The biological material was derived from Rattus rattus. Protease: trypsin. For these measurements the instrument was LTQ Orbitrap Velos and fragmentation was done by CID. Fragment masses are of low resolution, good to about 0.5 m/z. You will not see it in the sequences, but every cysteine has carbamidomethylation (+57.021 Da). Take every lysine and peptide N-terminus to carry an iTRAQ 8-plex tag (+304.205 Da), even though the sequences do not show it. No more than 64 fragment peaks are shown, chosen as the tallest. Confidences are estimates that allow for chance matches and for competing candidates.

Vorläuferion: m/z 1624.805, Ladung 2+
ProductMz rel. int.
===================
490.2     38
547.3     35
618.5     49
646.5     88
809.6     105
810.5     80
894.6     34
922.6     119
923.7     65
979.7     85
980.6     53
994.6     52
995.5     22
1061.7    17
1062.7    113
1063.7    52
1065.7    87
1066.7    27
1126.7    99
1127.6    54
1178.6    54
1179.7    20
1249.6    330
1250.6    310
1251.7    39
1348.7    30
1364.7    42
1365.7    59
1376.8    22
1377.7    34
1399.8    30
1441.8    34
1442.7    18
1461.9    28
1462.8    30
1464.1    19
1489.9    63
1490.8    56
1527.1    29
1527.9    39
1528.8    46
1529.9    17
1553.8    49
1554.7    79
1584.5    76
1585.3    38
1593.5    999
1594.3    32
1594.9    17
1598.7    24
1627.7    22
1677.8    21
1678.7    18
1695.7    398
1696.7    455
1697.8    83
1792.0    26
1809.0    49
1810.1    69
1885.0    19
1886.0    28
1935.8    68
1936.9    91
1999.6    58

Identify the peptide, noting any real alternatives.
GQGVYLGM[+15.9949]PGCLPAYDALAGQFIEASSR - 0.99

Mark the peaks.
[(547.3, "b3"), (618.5, "a4"), (646.5, "b4"), (809.6, "b5 or y7"), (894.6, "a6"), (922.6, "b6"), (923.7, "b6 isotope"), (979.7, "b7"), (980.6, "b7 isotope"), (994.6, "y9"), (995.5, "y9 isotope"), (1065.7, "y10"), (1066.7, "y10 isotope"), (1126.7, "b8"), (1127.6, "b8 isotope"), (1178.6, "y11"), (1179.7, "y11 isotope"), (1249.6, "y12"), (1250.6, "y12 isotope"), (1364.7, "y13"), (1527.9, "y14"), (1528.8, "y14 isotope"), (1553.8, "b12"), (1677.8, "y16-H2O"), (1678.7, "y16-H2O isotope"), (1695.7, "y16"), (1696.7, "y16 isotope"), (1792.0, "y17-NH3"), (1809.0, "y17"), (1885.0, "b15")]

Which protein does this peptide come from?
Endoplasmic reticulum resident protein 29 (Erp29, P52555, Rattus norvegicus), residues 147 to 174.

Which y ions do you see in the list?
y9, y10, y11, y12, y13, y14, y16 and y17.